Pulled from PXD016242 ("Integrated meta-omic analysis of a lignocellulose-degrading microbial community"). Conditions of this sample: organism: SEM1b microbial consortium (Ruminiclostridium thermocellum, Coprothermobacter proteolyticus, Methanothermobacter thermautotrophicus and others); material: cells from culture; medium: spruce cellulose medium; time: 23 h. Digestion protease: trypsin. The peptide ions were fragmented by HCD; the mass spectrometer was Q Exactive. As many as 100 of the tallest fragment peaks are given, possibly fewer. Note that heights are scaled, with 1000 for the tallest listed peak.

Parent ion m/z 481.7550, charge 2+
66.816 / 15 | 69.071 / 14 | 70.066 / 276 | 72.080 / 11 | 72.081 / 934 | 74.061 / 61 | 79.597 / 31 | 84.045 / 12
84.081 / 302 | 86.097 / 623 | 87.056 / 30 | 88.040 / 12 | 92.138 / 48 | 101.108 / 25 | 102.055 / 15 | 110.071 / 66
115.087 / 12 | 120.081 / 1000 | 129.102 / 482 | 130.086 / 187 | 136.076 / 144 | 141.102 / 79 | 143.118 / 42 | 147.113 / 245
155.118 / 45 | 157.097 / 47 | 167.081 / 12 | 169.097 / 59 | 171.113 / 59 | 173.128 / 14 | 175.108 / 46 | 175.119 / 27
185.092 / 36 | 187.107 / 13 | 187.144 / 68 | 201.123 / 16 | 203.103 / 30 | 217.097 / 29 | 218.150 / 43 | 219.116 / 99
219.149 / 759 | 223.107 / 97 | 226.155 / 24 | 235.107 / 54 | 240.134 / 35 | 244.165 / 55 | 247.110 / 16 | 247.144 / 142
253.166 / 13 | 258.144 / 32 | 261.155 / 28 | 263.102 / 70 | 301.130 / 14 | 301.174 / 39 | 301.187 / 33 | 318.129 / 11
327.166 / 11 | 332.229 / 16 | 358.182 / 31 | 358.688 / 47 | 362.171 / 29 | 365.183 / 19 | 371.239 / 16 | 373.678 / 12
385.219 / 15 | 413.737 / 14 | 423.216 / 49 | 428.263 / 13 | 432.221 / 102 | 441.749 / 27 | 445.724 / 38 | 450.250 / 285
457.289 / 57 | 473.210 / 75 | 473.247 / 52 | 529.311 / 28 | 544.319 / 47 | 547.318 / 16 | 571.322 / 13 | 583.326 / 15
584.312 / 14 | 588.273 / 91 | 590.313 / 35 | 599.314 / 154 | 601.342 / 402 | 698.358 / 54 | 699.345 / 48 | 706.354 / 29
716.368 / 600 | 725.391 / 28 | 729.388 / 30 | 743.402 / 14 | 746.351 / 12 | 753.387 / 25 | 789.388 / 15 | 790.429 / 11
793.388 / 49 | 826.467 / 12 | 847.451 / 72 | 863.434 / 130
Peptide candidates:
- VFDGSGRPK 99%
Mods: none | Chemical formula: C42H67N13O13 | Monoisotopic mass: 961.4981 Da | Cleavages seen: 7 of 8 | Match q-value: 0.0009 | Species: Tepidanaerobacter acetatoxydans
Assigned peaks: 70.07 is immonium P, 72.08 is immonium V, 84.08 is immonium K-NH3, 88.04 is immonium D, 101.11 is immonium K, 120.08 is immonium F, 129.10 is y1-H2O, 130.09 is y1-NH3, 147.11 is y1, 219.15 is a2, 226.16 is y2-H2O, 235.11 is internal FD-CO, 244.17 is y2, 247.14 is b2, 263.10 is internal FD, 301.17 is y6²⁺, 358.18 is internal GSGR, 358.69 is y7²⁺, 362.17 is b3, 423.22 is y8-H2O²⁺, 432.22 is y8²⁺, 457.29 is y4, 473.25 is p-NH3²⁺, 544.32 is y5, 583.33 is y6-H2O, 584.31 is y6-NH3, 601.34 is y6, 698.36 is y7-H2O, 699.35 is y7-NH3, 716.37 is y7, 863.43 is y8
Likely also present: IRDVDM[Oxidation]AK (2+, m/z 482.25): 218.15 is y2, 365.18 is y3, 385.22 is b3, 599.31 is b5, 746.35 is b6